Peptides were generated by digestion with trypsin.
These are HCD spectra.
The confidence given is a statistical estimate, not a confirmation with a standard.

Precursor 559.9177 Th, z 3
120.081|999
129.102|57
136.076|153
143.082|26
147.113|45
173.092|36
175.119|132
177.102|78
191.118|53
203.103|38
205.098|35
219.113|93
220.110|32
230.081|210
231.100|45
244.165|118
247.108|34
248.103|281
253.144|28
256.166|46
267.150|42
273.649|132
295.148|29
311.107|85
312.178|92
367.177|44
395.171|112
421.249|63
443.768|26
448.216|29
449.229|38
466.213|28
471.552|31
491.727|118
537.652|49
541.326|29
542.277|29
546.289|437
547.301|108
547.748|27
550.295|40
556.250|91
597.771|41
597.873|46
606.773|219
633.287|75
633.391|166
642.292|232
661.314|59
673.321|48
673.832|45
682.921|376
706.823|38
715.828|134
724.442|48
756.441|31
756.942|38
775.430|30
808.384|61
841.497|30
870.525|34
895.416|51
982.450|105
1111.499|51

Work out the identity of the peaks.
120.081 = Imm-F | 173.092 = int AT | 175.119 = y1+ | 191.118 = int FA-CO | 219.113 = int FA | 220.110 = a2+ | 248.103 = b2+ | 273.649 = y4++ | 295.148 = y2-NH3+ | 312.178 = y2+ | 367.177 = a3+ | 395.171 = b3+ | 448.216 = y7++ | 466.213 = b4+ | 491.727 = y8++ | 546.289 = y4+ | 556.250 = y9++ | 597.771 = y10-H2O++ | 606.773 = y10++ | 633.287 = y11-H2O++ | 642.292 = y11++ | 661.314 = y5+ | 706.823 = y12-H2O++ | 715.828 = y12++ | 808.384 = y6+ | 895.416 = y7+ | 982.450 = y8+ | 1111.499 = y9+

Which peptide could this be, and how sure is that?
* (carb)-GFFATESSFDPHHR [0.99]